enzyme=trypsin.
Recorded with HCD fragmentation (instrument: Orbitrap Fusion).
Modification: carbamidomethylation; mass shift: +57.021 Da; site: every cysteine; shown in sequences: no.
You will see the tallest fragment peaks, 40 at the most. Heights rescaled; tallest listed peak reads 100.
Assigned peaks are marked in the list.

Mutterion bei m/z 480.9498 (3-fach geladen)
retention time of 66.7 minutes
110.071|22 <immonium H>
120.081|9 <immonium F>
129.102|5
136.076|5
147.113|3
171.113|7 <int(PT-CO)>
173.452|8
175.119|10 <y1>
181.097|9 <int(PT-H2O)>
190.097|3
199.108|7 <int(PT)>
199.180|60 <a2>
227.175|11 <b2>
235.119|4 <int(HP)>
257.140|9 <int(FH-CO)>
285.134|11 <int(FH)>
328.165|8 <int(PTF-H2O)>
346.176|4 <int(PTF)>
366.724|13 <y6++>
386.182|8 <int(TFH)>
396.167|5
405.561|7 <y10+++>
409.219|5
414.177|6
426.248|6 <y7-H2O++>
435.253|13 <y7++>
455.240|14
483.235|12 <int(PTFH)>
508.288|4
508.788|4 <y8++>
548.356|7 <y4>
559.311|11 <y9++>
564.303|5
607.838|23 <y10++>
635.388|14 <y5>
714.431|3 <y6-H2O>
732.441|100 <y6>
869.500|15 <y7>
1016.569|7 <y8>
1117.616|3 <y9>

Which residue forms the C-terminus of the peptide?
Arginine, R.

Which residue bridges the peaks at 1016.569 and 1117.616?
Gap of 101.047 observed, consistent with residue mass 101.048 for threonine (T).

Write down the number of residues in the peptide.
It has 12 residues.

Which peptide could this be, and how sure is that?
LIPTFHPSFLLR
Probability: 0.99